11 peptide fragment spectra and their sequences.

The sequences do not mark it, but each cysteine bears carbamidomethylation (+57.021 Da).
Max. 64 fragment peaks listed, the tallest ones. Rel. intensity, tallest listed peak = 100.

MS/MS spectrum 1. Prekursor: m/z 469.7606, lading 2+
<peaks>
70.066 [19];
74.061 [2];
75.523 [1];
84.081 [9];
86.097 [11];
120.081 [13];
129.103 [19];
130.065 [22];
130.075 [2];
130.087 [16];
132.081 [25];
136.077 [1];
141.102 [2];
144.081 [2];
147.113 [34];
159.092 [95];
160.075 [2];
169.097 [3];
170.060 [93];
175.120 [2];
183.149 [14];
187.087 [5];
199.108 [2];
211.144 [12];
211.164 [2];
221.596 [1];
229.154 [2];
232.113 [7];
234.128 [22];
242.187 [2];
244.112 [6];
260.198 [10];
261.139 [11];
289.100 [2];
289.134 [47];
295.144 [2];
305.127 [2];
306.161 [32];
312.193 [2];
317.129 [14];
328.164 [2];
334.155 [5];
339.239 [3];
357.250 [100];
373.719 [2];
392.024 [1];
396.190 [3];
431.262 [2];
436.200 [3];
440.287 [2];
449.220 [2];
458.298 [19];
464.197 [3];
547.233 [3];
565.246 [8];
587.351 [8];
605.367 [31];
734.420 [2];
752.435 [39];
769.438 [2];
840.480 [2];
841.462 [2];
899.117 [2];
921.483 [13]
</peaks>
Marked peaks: 70.066 [immonium P], 74.061 [immonium T], 84.081 [immonium K-NH3], 86.097 [immonium L/I], 120.081 [immonium F], 129.103 [y1-H2O], 130.087 [y1-NH3], 147.113 [y1], 159.092 [immonium W], 183.149 [int(PL-CO)], 199.108 [int(TP)], 211.144 [int(PL)], 242.187 [y2-H2O], 260.198 [y2], 295.144 [int(FF)], 306.161 [a2], 312.193 [int(TPL)], 334.155 [b2], 339.239 [y3-H2O], 357.250 [y3], 396.190 [int(FFT)], 440.287 [y4-H2O], 458.298 [y4], 587.351 [y5-H2O], 605.367 [y5], 734.420 [y6-H2O], 752.435 [y6]
Candidate: WFFTPLK
Confidence: 99%
Close rivals: none in contention
Share of listed intensity explained: 61%
Measured neutral mass: 937.507 Da
Order taken from the database: none

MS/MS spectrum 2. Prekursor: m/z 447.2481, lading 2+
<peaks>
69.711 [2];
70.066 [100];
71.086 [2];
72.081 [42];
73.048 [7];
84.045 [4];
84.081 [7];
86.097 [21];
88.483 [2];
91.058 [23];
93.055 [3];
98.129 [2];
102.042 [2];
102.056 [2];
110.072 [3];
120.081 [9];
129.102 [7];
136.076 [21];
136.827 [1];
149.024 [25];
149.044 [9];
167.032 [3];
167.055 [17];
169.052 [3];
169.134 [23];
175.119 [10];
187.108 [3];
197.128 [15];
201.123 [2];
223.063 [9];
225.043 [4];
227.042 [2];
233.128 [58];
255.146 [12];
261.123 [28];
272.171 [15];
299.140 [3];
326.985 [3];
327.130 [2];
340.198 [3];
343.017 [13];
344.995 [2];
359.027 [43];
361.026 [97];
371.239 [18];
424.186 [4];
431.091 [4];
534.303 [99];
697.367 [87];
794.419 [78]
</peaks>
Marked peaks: 70.066 [immonium P], 72.081 [immonium V], 136.076 [immonium Y], 169.134 [a2], 175.119 [y1], 197.128 [b2], 233.128 [int(PY-CO)], 255.146 [y2-NH3], 261.123 [int(PY)], 272.171 [y2], 371.239 [y3], 424.186 [int(PYY)], 534.303 [y4], 697.367 [y5], 794.419 [y6]
Candidate: VPYYVPR
Confidence: 99%
Close rivals: none in contention
Share of listed intensity explained: 64%
Measured neutral mass: 892.482 Da
Order taken from the database: none

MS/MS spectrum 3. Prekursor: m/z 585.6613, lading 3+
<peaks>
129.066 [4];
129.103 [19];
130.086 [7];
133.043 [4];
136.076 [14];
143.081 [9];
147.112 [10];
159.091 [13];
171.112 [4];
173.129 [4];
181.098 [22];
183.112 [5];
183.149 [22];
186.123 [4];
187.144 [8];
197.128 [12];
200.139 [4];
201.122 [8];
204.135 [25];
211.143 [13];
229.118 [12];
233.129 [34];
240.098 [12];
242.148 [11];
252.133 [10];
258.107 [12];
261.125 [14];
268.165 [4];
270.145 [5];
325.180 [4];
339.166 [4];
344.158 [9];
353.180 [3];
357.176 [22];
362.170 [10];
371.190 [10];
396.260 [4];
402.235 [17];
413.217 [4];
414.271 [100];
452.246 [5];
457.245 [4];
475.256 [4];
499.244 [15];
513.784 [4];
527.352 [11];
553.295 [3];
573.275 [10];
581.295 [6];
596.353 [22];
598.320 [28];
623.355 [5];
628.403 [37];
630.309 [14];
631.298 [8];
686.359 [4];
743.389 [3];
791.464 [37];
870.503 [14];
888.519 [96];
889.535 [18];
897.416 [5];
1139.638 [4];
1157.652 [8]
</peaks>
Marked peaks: 129.103 [y1-H2O], 130.086 [y1-NH3], 136.076 [immonium Y], 143.081 [b2], 147.112 [y1], 171.112 [int(AV)], 183.149 [int(LP-CO)], 186.123 [y2-H2O], 197.128 [int(VP)], 201.122 [int(VE-CO)], 204.135 [y2], 211.143 [int(LP)], 229.118 [int(VE)], 240.098 [int(EQ-H2O)], 242.148 [b3], 252.133 [int(PTA-H2O)], 258.107 [int(EQ)], 268.165 [int(PLG)], 270.145 [int(PTA)], 339.166 [int(VEQ-H2O)], 344.158 [int(PYT-H2O)], 353.180 [b4-H2O], 357.176 [int(VEQ)], 362.170 [int(PYT)], 371.190 [b4], 396.260 [y4-H2O], 414.271 [y4], 475.256 [int(PYTL)], 499.244 [b5], 527.352 [y5], 581.295 [b6-NH3], 598.320 [b6], 628.403 [y6], 791.464 [y7], 870.503 [y8-H2O], 888.519 [y8], 1139.638 [y11-H2O], 1157.652 [y11]
Candidate: AAVEQVPTAPYTLPLGK
Confidence: 99%
Close rivals: none in contention
Share of listed intensity explained: 72%
Measured neutral mass: 1753.962 Da
Order taken from the database: P7-A9, P14-L15

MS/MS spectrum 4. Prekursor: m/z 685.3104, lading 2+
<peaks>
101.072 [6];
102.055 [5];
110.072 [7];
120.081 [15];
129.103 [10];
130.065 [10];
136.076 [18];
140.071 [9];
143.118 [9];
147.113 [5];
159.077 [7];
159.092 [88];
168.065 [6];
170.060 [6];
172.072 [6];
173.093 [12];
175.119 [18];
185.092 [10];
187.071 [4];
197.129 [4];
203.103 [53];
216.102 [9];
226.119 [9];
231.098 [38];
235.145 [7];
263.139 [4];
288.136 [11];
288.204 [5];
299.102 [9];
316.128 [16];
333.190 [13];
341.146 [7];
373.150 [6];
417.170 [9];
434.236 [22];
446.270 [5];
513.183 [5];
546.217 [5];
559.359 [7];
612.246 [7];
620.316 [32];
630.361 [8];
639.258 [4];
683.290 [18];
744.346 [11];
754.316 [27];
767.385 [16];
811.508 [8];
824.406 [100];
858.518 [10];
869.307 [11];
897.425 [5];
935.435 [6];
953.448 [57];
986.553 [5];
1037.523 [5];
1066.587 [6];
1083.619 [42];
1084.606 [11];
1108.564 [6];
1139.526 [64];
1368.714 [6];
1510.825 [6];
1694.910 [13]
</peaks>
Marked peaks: 102.055 [immonium E], 120.081 [immonium F], 159.077 [int(TG)], 159.092 [immonium W], 175.119 [y1], 187.071 [int(EG)], 203.103 [a2], 231.098 [b2], 288.136 [int(WT)], 316.128 [int(EW)], 333.190 [y3], 373.150 [int(WEG)], 434.236 [y4], 546.217 [b4], 620.316 [y5], 767.385 [y6], 824.406 [y7], 935.435 [y8-H2O], 953.448 [y8], 1139.526 [y9]
Candidate: TEWEGFWTGTR
Confidence: 99%
Close rivals: none in contention
Share of listed intensity explained: 59%
Measured neutral mass: 1368.606 Da
Order taken from the database: T1-E2, G9-T10

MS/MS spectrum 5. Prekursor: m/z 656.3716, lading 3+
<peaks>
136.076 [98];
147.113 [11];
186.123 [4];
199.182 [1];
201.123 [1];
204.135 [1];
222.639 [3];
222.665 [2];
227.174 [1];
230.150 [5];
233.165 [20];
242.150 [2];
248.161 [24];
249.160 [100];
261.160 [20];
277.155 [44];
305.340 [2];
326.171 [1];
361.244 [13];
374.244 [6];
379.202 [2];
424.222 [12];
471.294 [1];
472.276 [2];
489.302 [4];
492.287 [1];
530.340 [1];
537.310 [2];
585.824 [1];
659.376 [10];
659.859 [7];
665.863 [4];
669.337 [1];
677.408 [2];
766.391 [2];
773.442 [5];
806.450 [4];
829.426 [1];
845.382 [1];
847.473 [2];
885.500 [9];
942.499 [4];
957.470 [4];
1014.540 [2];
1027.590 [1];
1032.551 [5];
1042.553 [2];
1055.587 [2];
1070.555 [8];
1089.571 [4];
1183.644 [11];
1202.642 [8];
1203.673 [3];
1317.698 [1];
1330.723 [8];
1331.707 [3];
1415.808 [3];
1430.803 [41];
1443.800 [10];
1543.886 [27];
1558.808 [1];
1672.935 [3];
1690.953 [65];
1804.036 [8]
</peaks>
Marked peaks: 136.076 [immonium Y], 147.113 [y1], 199.182 [int(LL-CO)], 227.174 [int(LL)], 230.150 [y2-H2O], 233.165 [int(LF-CO)], 242.150 [int(LQ)], 248.161 [y2], 249.160 [a2], 261.160 [int(LF)], 277.155 [b2], 361.244 [y3], 374.244 [int(LFL)], 424.222 [b3], 471.294 [y4-H2O], 472.276 [y4-NH3], 489.302 [y4], 537.310 [b4], 585.824 [y10 2+], 885.500 [y8], 1014.540 [y9], 1430.803 [y12], 1543.886 [y13], 1672.935 [y14-H2O], 1690.953 [y14], 1804.036 [y15]
Candidate: YLFLLFREPEGLQLTK
Confidence: 99%
Close rivals: none in contention
Share of listed intensity explained: 80%
Measured neutral mass: 1966.093 Da
Order taken from the database: L5-F6, P9-L12

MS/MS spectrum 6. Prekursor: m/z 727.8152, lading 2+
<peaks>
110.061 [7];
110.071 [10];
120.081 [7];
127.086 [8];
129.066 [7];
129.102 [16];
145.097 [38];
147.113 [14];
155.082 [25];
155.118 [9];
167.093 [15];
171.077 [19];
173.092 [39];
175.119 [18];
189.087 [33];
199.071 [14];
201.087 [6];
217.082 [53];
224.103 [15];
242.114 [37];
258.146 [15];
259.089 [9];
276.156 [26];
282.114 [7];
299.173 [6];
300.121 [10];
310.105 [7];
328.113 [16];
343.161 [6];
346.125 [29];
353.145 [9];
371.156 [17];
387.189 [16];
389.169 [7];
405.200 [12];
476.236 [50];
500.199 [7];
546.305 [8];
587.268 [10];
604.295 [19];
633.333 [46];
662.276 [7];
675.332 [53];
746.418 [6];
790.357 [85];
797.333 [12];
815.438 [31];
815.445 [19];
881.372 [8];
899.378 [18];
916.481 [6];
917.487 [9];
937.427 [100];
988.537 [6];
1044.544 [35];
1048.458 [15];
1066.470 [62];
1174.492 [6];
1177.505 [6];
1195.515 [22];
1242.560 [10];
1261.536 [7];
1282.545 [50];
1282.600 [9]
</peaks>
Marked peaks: 120.081 [immonium F], 129.102 [y1-H2O], 145.097 [a2], 147.113 [y1], 155.082 [b2-H2O], 171.077 [int(TS-H2O)], 173.092 [b2], 189.087 [int(TS)], 199.071 [int(SE-H2O)], 201.087 [int(AE)], 217.082 [int(SE)], 242.114 [b3-H2O], 258.146 [y2-H2O], 276.156 [y2], 328.113 [int(SEE-H2O)], 346.125 [int(SEE)], 371.156 [b4-H2O], 387.189 [y3-H2O], 389.169 [b4], 405.200 [y3], 476.236 [y4], 500.199 [b5-H2O], 587.268 [y5-NH3], 604.295 [y5], 675.332 [y6], 790.357 [y7], 937.427 [y8], 1048.458 [y9-H2O], 1066.470 [y9], 1177.505 [y10-H2O], 1195.515 [y10], 1282.545 [y11]
Candidate: ATSEEFDAQAEEK
Confidence: 99%
Close rivals: none in contention
Share of listed intensity explained: 70%
Measured neutral mass: 1453.616 Da
Order taken from the database: A1-T2

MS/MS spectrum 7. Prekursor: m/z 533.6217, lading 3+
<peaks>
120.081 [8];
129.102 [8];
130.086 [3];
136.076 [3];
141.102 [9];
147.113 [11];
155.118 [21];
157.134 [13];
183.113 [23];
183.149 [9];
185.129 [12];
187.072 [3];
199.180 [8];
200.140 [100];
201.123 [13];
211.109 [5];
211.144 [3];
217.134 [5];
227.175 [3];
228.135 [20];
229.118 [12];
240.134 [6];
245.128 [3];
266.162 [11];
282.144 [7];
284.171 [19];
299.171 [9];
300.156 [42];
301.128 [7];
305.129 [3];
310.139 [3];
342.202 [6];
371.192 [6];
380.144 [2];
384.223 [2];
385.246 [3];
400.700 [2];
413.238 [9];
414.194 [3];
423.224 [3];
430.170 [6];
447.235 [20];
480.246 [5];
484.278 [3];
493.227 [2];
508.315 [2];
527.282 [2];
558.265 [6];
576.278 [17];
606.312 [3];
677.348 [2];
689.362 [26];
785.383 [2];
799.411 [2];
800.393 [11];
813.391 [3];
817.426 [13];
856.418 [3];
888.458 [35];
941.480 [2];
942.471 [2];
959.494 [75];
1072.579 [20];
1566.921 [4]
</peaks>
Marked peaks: 129.102 [y1-H2O], 130.086 [y1-NH3], 136.076 [immonium Y], 147.113 [y1], 157.134 [int(LA-CO)], 185.129 [int(LA)], 187.072 [int(AD)], 199.180 [int(LI-CO)], 200.140 [a2], 201.123 [int(DL-CO)], 211.109 [b2-NH3], 227.175 [int(LI)], 228.135 [b2], 229.118 [int(DL)], 266.162 [y2-H2O], 282.144 [b3-NH3], 284.171 [y2], 299.171 [b3], 300.156 [int(LAD)], 301.128 [int(YH)], 342.202 [int(DLI)], 371.192 [int(QIE)], 384.223 [int(IAAQ)], 400.700 [y6-NH3 2+], 413.238 [int(LADL)], 430.170 [int(EYH)], 447.235 [y3], 480.246 [y8 2+], 527.282 [b5], 558.265 [y4-H2O], 576.278 [y4], 689.362 [y5], 799.411 [y6-H2O], 800.393 [y6-NH3], 817.426 [y6], 888.458 [y7], 941.480 [y8-H2O], 942.471 [y8-NH3], 959.494 [y8], 1072.579 [y9]
Candidate: NLADLIAAQIEYHK
Confidence: 99%
Close rivals: none in contention
Share of listed intensity explained: 82%
Measured neutral mass: 1597.843 Da
Order taken from the database: N1-L2, D4-L5

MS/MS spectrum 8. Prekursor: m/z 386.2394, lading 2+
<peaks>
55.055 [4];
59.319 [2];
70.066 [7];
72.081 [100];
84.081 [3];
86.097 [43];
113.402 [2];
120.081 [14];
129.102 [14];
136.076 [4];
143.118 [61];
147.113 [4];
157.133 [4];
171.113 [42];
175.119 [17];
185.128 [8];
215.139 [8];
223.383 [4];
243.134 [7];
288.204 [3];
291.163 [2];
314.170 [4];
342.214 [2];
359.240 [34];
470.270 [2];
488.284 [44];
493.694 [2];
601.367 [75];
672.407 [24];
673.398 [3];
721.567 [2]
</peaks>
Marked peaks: 72.081 [immonium V], 86.097 [immonium L/I], 143.118 [a2], 157.133 [int(AL-CO)], 171.113 [b2], 175.119 [y1], 185.128 [int(AL)], 215.139 [int(LE-CO)], 243.134 [int(LE)], 288.204 [y2], 314.170 [int(ALE)], 342.214 [y3-NH3], 359.240 [y3], 470.270 [y4-H2O], 488.284 [y4], 601.367 [y5], 672.407 [y6]
Candidate: VALEALR
Confidence: 99%
Close rivals: none in contention
Share of listed intensity explained: 88%
Measured neutral mass: 770.464 Da
Order taken from the database: none

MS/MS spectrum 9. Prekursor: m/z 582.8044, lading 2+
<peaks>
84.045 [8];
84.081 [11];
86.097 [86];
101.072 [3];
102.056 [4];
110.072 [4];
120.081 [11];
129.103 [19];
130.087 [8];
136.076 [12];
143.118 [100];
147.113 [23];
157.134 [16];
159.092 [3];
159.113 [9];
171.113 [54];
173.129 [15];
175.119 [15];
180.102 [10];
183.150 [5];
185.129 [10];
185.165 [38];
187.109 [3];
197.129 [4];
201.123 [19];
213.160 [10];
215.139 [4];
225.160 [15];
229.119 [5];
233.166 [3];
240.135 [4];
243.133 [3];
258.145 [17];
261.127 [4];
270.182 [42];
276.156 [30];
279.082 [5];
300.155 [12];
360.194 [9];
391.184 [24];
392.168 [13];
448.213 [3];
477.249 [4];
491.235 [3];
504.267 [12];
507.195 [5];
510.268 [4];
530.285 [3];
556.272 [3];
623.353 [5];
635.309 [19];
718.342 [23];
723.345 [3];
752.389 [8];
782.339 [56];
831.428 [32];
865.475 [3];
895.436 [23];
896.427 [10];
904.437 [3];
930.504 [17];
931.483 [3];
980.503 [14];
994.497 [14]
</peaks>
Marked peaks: 84.045 [immonium E-H2O], 84.081 [immonium K-NH3], 86.097 [immonium L/I], 102.056 [immonium E], 129.103 [y1-H2O], 130.087 [y1-NH3], 143.118 [a2], 147.113 [y1], 171.113 [b2], 185.165 [int(IV-CO)], 201.123 [int(ID-CO)], 213.160 [int(IV)], 229.119 [int(ID)], 258.145 [y2-H2O], 261.127 [int(IM[+15.9949])], 270.182 [b3], 276.156 [y2], 279.082 [int(M[+15.9949]M)], 360.194 [int(VIM[+15.9949])], 391.184 [y3], 392.168 [int(IM[+15.9949]M)], 448.213 [y7 2+], 491.235 [int(VIM[+15.9949]M)], 504.267 [y4], 507.195 [int(M[+15.9949]MID)], 635.309 [y5], 718.342 [y6-CH4SO], 782.339 [y6], 831.428 [y7-CH4SO], 895.436 [y7], 930.504 [y8-CH4SO], 994.497 [y8]
Candidate: GIVIM[+15.9949]MIDEK
Confidence: 98%
Close rivals: none in contention
Share of listed intensity explained: 77%
Measured neutral mass: 1163.594 Da
Order taken from the database: G1-I2

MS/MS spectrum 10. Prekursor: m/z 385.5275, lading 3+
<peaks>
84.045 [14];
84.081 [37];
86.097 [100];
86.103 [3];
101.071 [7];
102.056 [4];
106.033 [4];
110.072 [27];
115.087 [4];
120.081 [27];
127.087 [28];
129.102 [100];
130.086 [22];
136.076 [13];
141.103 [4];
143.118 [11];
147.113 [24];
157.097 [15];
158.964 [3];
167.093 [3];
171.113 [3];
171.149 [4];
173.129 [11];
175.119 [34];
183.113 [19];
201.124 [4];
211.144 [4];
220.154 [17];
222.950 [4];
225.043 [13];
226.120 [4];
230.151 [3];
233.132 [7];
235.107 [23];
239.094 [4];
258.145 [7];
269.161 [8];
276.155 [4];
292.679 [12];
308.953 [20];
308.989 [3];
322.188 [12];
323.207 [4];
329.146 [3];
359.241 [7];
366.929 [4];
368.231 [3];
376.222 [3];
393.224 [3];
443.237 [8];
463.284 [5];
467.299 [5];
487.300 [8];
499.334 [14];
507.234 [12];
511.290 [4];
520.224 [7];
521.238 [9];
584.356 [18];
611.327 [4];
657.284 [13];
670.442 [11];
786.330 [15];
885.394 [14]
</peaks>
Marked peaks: 84.045 [immonium E-H2O], 84.081 [immonium K-NH3], 86.097 [immonium L/I], 102.056 [immonium E], 110.072 [immonium H], 129.102 [y1-H2O], 130.086 [y1-NH3], 143.118 [a2], 147.113 [y1], 171.113 [b2], 258.145 [y2-H2O], 276.155 [y2], 329.146 [y5 2+], 520.224 [y4], 657.284 [y5], 786.330 [y6], 885.394 [y7]
Candidate: IGVVEHDEEK
Confidence: 99%
Close rivals: none in contention
Share of listed intensity explained: 48%
Measured neutral mass: 1153.561 Da
Order taken from the database: I1-G2, D7-E8

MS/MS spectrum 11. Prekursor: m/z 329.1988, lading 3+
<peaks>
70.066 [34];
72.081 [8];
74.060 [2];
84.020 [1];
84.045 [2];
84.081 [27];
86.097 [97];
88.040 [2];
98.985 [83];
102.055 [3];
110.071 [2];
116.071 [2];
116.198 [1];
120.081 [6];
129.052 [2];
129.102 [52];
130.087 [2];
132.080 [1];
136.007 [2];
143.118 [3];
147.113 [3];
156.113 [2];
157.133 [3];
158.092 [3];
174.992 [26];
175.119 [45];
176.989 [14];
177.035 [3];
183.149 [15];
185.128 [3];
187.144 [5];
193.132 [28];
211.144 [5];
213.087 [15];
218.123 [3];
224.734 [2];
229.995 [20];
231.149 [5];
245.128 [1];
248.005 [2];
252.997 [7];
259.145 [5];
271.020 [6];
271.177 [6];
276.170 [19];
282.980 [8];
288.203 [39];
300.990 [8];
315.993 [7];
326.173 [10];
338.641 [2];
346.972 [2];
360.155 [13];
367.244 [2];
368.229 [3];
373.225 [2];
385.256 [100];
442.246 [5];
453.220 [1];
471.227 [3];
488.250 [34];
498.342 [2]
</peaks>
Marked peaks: 70.066 [immonium P], 84.081 [immonium K-NH3], 86.097 [immonium L/I], 88.040 [immonium D], 120.081 [immonium F], 158.092 [y1-NH3], 175.119 [y1], 183.149 [int(LP-CO)], 193.132 [y3 2+], 211.144 [int(LP)], 213.087 [int(PD)], 245.128 [int(FP)], 259.145 [b2-NH3], 271.177 [y2-NH3], 276.170 [b2], 288.203 [y2], 326.173 [int(PDL)], 360.155 [int(FPD)], 367.244 [y3-H2O], 368.229 [y3-NH3], 373.225 [b3], 385.256 [y3], 471.227 [b4-NH3], 488.250 [b4], 498.342 [y4]
Candidate: KFPDLPIR
Confidence: 99%
Close rivals: none in contention
Share of listed intensity explained: 63%
Measured neutral mass: 984.575 Da
Order taken from the database: K1-F2

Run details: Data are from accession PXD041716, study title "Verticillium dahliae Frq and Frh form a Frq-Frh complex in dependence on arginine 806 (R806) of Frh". Sample source (organism): Verticillium dahliae JR2. Protease used: trypsin. MS instrument: Q Exactive HF. Processing: isotope clusters collapsed and converted to charge 1; other peaks left as measured.